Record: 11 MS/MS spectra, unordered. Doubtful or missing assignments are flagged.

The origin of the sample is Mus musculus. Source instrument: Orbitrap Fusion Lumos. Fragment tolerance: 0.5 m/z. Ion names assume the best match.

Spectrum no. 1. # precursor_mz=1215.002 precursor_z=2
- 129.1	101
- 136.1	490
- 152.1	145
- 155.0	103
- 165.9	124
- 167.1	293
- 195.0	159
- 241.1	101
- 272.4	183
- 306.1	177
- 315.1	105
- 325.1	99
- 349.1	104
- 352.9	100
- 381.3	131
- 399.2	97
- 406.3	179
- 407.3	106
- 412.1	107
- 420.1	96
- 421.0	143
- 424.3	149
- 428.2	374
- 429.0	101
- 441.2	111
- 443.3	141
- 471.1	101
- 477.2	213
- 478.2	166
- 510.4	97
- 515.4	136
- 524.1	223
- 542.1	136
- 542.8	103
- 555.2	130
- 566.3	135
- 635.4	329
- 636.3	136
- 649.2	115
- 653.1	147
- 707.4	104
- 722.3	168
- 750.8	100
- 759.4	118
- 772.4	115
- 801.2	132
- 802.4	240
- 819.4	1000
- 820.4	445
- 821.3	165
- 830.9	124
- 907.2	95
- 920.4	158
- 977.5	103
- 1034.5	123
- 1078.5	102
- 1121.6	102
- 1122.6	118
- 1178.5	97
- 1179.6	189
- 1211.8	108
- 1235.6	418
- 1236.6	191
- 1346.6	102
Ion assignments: 349.1 = y3, 406.3 = y4, 477.2 = y5, 635.4 = y7, 722.3 = y8, 819.4 = y9, 920.4 = y10, 977.5 = y11, 1034.5 = y12, 1121.6 = y13, 1178.5 = y14, 1235.6 = y15, 1179.6 = y27++, 707.4 = b7, 1346.6 = y16-NH3, 424.3 = b5-H3PO4, 802.4 = y9-NH3 or y20-H2O++, 636.3 = y7 iso1, 820.4 = y9 iso1, 1236.6 = y15 iso1
Hits:
  AS(ph)PGEQGTGGGSQGGSGGTPSGTAGSSR (0.95)
Organism: Mus musculus

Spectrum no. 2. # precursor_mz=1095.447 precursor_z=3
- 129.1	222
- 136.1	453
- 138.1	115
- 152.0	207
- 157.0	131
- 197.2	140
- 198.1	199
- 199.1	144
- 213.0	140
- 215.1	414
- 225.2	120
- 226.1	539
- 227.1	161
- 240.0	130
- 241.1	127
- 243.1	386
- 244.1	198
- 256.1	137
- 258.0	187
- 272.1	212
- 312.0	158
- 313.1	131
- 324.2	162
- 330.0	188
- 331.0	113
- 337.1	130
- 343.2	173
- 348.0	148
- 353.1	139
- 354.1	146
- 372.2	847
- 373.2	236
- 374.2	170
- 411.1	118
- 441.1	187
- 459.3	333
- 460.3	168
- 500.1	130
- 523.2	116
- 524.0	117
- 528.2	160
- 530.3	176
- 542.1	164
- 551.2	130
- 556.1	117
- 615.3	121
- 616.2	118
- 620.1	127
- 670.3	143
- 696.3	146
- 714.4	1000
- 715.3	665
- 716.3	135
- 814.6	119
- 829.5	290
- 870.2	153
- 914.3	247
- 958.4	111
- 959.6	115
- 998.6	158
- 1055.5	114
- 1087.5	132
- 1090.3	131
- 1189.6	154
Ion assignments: no assignments
Hits: unidentified

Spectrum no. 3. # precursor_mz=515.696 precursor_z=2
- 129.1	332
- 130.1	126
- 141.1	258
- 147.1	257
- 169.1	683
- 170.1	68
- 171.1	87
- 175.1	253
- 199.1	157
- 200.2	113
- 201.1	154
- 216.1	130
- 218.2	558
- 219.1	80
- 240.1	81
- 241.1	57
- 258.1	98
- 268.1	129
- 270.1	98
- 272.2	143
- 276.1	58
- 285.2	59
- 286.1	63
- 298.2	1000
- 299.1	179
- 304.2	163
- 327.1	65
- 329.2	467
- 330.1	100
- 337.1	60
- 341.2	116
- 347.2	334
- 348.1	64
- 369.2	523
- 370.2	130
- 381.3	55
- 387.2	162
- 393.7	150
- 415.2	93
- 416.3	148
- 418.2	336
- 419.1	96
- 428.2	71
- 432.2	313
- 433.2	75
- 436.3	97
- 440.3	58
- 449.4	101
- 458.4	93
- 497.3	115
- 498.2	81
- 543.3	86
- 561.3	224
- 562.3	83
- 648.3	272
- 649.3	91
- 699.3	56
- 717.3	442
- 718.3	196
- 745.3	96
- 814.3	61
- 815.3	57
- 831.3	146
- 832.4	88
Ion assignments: 175.1 = y1, 304.2 = y2, 432.2 = y3, 561.3 = y4, 648.3 = y5, 216.1 = b2, 286.1 = y2-H2O, 415.2 = y3-NH3, 543.3 = y4-H2O, 717.3 = y6-H3PO4, 831.3 = y7-H3PO4, 416.3 = y7-H3PO4++, 199.1 = b2-NH3, 285.2 = b3-H3PO4, 699.3 = a6, 433.2 = y3 iso1, 562.3 = y4 iso1, 649.3 = y5 iso1, 718.3 = y6-H3PO4 iso1, 832.4 = y7-H3PO4 iso1
Hits:
  TNS(ph)SEQER (0.98)
Organism: Mus musculus

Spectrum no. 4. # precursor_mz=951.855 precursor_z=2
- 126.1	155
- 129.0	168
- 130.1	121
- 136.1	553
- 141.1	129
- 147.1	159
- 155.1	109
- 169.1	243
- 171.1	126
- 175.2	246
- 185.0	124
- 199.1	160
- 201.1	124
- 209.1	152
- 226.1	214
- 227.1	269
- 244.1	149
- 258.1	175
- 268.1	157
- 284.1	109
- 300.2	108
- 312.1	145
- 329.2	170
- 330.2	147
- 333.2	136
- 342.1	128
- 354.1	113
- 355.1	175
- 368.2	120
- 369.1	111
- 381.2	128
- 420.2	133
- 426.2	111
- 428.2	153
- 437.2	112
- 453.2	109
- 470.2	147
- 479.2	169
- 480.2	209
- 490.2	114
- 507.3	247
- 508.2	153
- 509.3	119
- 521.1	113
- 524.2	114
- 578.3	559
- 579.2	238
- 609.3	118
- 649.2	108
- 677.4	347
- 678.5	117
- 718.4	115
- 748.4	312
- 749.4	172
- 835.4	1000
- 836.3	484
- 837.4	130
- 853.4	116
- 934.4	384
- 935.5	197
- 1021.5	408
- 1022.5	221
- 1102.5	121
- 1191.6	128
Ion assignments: no assignments
Hits: unassigned

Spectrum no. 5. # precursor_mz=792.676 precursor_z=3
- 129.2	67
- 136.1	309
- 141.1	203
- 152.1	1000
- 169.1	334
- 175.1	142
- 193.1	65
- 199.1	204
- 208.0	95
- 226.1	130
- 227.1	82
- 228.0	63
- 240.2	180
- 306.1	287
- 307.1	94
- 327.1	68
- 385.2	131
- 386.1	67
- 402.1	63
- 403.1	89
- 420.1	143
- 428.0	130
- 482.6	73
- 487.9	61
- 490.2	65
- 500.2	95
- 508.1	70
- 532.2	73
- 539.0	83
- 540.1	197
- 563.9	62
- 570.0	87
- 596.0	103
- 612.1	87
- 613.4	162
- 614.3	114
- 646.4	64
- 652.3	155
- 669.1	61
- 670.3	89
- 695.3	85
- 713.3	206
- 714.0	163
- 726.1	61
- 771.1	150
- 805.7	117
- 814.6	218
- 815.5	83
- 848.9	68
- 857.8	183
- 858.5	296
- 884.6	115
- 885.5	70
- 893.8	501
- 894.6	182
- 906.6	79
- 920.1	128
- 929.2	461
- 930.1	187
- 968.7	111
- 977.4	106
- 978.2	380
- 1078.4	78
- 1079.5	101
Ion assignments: no assignments
Hits: unidentified

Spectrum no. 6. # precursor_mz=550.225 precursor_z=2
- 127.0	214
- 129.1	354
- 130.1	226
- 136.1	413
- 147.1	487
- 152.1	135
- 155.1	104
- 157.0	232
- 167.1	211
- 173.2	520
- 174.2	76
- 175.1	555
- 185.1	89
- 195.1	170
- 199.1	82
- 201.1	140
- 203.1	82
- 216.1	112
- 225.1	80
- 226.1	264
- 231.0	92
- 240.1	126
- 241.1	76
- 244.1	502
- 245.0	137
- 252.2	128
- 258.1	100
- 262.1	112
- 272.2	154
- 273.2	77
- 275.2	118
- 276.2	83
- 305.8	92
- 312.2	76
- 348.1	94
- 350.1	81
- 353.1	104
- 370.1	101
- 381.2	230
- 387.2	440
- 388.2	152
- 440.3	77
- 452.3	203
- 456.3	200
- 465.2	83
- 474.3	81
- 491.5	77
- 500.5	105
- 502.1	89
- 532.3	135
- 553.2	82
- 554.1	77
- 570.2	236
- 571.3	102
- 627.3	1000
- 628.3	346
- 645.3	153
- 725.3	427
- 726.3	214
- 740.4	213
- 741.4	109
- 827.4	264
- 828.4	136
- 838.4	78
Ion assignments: 387.2 = y3, 725.3 = y6, 838.4 = y7, 262.1 = b3, 272.2 = y2-H2O, 456.3 = y4-H3PO4, 570.2 = y5-H3PO4, 627.3 = y6-H3PO4, 740.4 = y7-H3PO4, 244.1 = b3-H2O, 147.1 = a2, 157.0 = b2-H2O or y1-H2O, 175.1 = y1 or b2, 827.4 = y8-H3PO4 or b9-H3PO4, 388.2 = y3 iso1, 571.3 = y5-H3PO4 iso1, 628.3 = y6-H3PO4 iso1, 726.3 = y6 iso1, 741.4 = y7-H3PO4 iso1
Hits:
  SSSLGNS(ph)PDR (0.99)
Organism: Mus musculus

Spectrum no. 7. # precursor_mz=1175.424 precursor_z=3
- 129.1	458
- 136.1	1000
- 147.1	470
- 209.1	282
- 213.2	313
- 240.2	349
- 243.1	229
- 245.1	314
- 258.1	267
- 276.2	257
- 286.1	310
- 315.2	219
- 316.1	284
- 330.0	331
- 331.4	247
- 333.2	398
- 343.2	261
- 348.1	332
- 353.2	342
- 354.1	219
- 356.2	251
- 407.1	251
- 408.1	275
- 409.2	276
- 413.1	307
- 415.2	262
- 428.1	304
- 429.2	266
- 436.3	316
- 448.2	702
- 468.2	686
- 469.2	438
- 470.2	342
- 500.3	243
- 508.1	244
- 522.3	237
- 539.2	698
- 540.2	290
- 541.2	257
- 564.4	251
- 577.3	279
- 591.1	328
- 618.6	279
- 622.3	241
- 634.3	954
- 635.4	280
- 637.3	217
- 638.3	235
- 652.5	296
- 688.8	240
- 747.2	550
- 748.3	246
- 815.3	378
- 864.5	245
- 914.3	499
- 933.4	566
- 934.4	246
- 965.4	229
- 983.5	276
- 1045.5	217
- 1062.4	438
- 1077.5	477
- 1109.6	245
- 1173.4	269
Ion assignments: no assignments
Hits: not identified

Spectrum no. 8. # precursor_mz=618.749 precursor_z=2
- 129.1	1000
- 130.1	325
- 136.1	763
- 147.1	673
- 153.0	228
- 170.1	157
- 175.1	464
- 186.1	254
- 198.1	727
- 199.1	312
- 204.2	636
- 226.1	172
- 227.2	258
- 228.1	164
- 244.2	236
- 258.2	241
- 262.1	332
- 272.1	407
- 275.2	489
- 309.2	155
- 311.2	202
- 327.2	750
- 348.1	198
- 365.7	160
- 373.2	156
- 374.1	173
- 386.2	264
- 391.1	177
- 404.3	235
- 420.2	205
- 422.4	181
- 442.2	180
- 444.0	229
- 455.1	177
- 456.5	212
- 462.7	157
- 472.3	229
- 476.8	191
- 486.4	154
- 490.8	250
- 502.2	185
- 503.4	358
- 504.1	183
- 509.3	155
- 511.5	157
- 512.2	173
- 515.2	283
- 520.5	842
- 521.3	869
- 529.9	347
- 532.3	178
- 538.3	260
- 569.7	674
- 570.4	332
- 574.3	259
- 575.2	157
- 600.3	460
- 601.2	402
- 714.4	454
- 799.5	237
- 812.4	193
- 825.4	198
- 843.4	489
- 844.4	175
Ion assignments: 147.1 = y1, 204.2 = y2, 275.2 = y3, 404.3 = y4, 532.3 = y5, 812.4 = y7, 129.1 = y1-H2O, 186.1 = y2-H2O, 386.2 = y4-H2O, 714.4 = y7-H3PO4, 843.4 = y8-H3PO4, 198.1 = b2-H3PO4, 327.2 = b3-H3PO4, 569.7 = prec-H3PO4++, 844.4 = y8-H3PO4 iso1
Hits:
  S(ph)KES(ph)LQEAGK (0.99)
Organism: Mus musculus

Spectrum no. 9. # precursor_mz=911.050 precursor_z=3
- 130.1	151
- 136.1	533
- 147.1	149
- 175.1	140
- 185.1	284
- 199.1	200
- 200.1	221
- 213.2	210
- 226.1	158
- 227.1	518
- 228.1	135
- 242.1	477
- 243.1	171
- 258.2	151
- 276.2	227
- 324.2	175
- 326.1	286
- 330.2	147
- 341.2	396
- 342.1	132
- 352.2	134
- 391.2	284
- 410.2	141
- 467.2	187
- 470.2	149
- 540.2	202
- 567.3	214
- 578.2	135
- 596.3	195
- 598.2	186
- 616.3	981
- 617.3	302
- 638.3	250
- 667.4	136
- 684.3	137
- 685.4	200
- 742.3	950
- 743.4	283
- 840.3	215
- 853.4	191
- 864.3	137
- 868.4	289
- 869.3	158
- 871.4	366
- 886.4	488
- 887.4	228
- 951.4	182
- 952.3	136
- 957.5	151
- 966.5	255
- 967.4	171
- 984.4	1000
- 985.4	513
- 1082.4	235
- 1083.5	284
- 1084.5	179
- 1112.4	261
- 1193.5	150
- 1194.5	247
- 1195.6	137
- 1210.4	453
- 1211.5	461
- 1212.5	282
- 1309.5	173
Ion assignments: 147.1 = y1, 276.2 = y2, 391.2 = y3, 616.3 = y5, 840.3 = y7, 1082.4 = y9, 984.4 = b9, 1210.4 = b11, 1309.5 = b12, 258.2 = y2-H2O, 685.4 = y6-H3PO4, 742.3 = y7-H3PO4, 871.4 = y8-H3PO4, 1083.5 = y10-H3PO4, 185.1 = b2-H3PO4, 242.1 = b3-H3PO4, 886.4 = b9-H3PO4, 1112.4 = b11-H3PO4, 1211.5 = b12-H3PO4 or y11-H3PO4, 617.3 = y5 iso1, 743.4 = y7-H3PO4 iso1, 887.4 = b9-H3PO4 iso1, 985.4 = b9 iso1, 1084.5 = y10-H3PO4 iso1
Hits:
  TT(ph)GSPSDEEPEVLQVLEGS(ph)PQDEK (0.30)
  TTGSPS(ph)DEEPEVLQVLEGS(ph)PQDEK (0.25)
  T(ph)TGSPSDEEPEVLQVLEGS(ph)PQDEK (0.20)
  TTGS(ph)PSDEEPEVLQVLEGS(ph)PQDEK (0.20)
Organism: Mus musculus

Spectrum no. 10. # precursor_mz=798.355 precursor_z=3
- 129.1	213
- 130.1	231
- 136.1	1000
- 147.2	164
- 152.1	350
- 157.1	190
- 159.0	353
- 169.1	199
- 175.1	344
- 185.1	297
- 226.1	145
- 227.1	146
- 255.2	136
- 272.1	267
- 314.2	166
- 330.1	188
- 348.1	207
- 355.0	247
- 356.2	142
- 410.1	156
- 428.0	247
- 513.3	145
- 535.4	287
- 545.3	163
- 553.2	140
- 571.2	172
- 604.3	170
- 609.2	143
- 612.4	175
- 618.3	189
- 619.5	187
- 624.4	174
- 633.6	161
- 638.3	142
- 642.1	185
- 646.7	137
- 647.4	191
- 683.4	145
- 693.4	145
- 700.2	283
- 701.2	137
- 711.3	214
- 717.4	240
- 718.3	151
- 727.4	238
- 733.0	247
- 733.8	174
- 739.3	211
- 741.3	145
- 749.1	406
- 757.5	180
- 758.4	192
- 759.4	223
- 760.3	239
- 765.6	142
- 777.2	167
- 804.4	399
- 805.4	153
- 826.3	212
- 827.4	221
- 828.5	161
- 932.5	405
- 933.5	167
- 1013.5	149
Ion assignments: 175.1 = y1, 272.1 = y2, 618.3 = y5, 717.4 = y6, 804.4 = y7, 932.5 = y8, 535.4 = y9++, 612.4 = y11++, 157.1 = y1-H2O, 255.2 = y2-NH3, 827.4 = y15-H3PO4++, 711.3 = b6-H3PO4, 805.4 = y7 iso1, 933.5 = y8 iso1
Hits:
  EQDLRS(ph)PPS(ph)PGHQSVQAFPR (0.99)
Organism: Mus musculus

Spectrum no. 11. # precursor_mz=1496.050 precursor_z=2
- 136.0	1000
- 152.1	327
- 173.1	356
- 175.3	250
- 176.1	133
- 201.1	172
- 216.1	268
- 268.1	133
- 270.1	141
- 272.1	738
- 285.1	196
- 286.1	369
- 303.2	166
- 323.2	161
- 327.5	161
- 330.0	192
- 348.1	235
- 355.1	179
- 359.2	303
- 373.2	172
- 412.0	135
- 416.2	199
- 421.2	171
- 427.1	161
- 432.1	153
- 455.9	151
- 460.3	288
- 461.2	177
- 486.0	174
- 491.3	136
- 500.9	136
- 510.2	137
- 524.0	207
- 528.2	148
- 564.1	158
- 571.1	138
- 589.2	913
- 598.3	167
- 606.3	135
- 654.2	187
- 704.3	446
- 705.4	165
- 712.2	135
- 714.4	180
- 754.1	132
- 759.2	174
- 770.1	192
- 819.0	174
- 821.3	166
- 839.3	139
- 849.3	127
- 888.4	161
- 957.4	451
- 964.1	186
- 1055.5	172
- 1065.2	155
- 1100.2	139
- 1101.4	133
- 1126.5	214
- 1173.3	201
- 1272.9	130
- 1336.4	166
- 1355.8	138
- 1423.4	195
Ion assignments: no assignments
Hits: unidentified